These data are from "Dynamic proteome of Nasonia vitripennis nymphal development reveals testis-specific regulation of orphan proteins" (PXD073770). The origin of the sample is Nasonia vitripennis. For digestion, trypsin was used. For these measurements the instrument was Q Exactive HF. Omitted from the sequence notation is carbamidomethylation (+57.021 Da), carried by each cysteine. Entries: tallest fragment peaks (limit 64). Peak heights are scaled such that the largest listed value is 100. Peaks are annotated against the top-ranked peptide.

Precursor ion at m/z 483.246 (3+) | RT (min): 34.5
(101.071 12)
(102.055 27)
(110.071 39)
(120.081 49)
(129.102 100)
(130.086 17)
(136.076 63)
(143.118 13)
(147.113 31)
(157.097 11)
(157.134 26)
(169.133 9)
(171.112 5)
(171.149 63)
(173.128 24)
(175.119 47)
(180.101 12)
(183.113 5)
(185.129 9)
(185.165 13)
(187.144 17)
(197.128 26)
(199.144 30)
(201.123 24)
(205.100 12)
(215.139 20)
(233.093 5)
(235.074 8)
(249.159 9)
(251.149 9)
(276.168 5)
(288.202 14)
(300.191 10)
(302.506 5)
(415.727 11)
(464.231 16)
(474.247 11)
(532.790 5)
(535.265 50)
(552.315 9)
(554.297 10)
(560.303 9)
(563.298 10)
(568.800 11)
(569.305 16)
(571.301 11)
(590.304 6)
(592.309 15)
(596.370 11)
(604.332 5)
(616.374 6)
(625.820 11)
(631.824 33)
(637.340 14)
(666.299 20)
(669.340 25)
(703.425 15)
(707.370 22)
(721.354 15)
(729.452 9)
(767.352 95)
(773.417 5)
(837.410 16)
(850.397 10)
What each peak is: {"a1": 102.055, "y1": 175.119, "a2": 215.139, "y7²⁺": 415.727, "y6": 773.417}
Ranked matches:
  EIEM[Oxidation]VGEAELRR	tentative
  REIEM[Oxidation]VGEAELR	tentative
Observed mass: 1446.716 Da